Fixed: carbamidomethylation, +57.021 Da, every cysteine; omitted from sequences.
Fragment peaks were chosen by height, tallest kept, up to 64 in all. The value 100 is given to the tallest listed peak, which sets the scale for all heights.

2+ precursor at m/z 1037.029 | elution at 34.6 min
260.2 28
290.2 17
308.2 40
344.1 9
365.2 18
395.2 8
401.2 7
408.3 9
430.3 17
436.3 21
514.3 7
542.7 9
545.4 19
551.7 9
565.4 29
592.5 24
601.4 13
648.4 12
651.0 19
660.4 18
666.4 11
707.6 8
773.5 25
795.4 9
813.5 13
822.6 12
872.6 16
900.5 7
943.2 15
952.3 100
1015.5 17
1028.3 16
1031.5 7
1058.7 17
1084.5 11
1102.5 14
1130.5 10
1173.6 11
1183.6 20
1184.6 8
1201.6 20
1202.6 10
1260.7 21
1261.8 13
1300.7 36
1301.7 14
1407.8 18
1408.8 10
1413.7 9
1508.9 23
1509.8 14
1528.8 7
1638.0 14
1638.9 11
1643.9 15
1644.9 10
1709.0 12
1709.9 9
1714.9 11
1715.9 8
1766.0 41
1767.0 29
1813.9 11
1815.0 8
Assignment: AVHGAETFSDSVVIDDAVIK (near certain)
Modifications: none | Intensity explained: 91% | Cleavages seen: 17 of 19 | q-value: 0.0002 | Measured neutral mass: 2072.043 Da | Residues whose order the peaks leave open: A1-V2, I19-K20
Ions assigned: {"y2": 260.2, "b3-H2O": 290.2, "b3": 308.2, "b4": 365.2, "a5": 408.3, "y4": 430.3, "b5": 436.3, "y5": 545.4, "b6": 565.4, "b12++": 601.4, "b7-H2O": 648.4, "b13++": 651.0, "y6": 660.4, "b7": 666.4, "b14++": 707.6, "y7": 773.5, "b8-H2O": 795.4, "b8": 813.5, "b16++": 822.6, "y8": 872.6, "b9": 900.5, "y18-H2O++": 943.2, "y18++": 952.3, "b10": 1015.5, "parent-H2O++": 1028.3, "y10": 1058.7, "b11-H2O": 1084.5, "b11": 1102.5, "y11": 1173.6, "b12-H2O": 1183.6, "b12": 1201.6, "b12 M+1": 1202.6, "y12": 1260.7, "y12 M+1": 1261.8, "b13": 1300.7, "b13 M+1": 1301.7, "y13": 1407.8, "y13 M+1": 1408.8, "b14": 1413.7, "y14": 1508.9, "y14 M+1": 1509.8, "b15": 1528.8, "y15": 1638.0, "y15 M+1": 1638.9, "b16": 1643.9, "b16 M+1": 1644.9, "y16": 1709.0, "y16 M+1": 1709.9, "b17": 1714.9, "b17 M+1": 1715.9, "y17": 1766.0, "y17 M+1": 1767.0, "b18": 1813.9, "b18 M+1": 1815.0}

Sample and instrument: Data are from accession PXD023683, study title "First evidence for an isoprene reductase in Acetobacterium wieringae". The sample: organism: enrichment culture (Acetobacterium wieringae and Comamonas sp.); material: cells; medium: H2/bicarbonate minimal medium; treatment: isoprene; time: 10 days. The peptides come from proteins digested with trypsin. Mass spectrometer Orbitrap Fusion Lumos, fragmentation HCD. MS2 resolution: low (0.5 m/z tolerance).